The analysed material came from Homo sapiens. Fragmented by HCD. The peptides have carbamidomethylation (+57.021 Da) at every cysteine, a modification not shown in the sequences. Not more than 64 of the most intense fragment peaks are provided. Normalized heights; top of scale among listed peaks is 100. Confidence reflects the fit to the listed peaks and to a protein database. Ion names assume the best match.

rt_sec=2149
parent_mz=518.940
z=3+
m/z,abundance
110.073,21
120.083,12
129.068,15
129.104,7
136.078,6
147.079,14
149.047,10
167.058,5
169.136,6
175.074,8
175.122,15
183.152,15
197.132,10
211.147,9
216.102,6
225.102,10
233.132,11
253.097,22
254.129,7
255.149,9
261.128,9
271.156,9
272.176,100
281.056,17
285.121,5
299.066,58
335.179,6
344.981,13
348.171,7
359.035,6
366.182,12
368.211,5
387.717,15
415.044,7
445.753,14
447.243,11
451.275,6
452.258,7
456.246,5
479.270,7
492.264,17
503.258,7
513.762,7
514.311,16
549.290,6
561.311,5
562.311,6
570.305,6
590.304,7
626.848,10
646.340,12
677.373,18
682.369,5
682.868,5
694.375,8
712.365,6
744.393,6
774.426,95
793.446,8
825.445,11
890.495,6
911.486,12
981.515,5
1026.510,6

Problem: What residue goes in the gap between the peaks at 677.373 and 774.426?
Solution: The gap amounts to 97.053; the matching residue is proline (P) at residue mass 97.053.

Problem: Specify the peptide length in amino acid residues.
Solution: 13 amino acid residues.

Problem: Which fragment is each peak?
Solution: 175.12 is y1, 272.18 is y2, 514.31 is y4, 677.37 is y5, 774.43 is y6, 387.72 is y6++, 911.49 is y7, 456.25 is y7++, 1026.51 is y8, 513.76 is y8++, 570.31 is y9++, 626.85 is y10++, 175.07 is b2, 255.15 is y2-NH3, 447.24 is y7-H2O++, 682.37 is y11-NH3++, 285.12 is b3-H2O, 147.08 is a2, 216.10 is internal SQ, 225.10 is internal DH-CO, 233.13 is internal PY-CO, 253.10 is internal DH, 261.13 is internal PY, 366.18 is internal IDH, 479.27 is internal LIDH, 503.26 is internal PYLE, 110.07 is imm. H, 136.08 is imm. Y, 682.87 is y11-NH3++ isotope

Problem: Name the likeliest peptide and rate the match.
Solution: SSQLIDHPYLEPR
Match confidence: near certain, 99%
Runners-up: none

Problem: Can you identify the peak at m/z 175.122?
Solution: m/z: 175.122 | Ion: y1 | Description: the last residue (R), charge 1+

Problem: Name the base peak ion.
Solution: It is y2 at m/z 272.176: the last 2 residues (PR), charge 1+.

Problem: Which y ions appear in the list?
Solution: y1, y2, y4, y5, y6, y7, y8, y9 and y10.